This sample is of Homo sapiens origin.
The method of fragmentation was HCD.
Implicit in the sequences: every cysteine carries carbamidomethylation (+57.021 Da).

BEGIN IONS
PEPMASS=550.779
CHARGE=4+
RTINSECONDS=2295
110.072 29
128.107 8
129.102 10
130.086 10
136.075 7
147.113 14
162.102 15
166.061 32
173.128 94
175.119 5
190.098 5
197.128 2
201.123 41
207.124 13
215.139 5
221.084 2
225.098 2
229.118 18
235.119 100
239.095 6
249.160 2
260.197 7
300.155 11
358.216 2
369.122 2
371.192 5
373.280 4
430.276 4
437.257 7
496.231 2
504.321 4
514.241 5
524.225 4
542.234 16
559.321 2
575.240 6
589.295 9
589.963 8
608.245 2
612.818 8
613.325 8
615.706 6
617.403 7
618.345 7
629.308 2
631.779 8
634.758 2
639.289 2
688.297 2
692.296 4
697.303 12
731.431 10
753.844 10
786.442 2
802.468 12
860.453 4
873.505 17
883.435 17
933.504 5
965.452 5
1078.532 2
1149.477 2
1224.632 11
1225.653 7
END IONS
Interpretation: SIPHPGYSHPGHSNDLMLIK
Reliability: 40%
Alternatives: SIPHPGYSHPGHSNN[Deamidated]LMLIK 25%; SIPHPGYSHPGHSN[Deamidated]NLMLIK 20%
Precursor neutral mass: 2199.087 Da
Labelled peaks (best match): 110.072 = immonium H | 129.102 = y1-H2O | 130.086 = y1-NH3 | 136.075 = immonium Y | 147.113 = y1 | 173.128 = a2 | 201.123 = b2 | 260.197 = y2 | 358.216 = int(LML) | 373.280 = y3 | 504.321 = y4 | 542.234 = int(PGYSH) | 589.295 = y16(3+) | 608.245 = int(PGHSND) | 612.818 = y11(2+) | 613.325 = y11(2+) M+1 | 617.403 = y5 | 639.289 = int(PHPGYS) | 883.435 = y16(2+) | 933.504 = y8 | 1224.632 = y11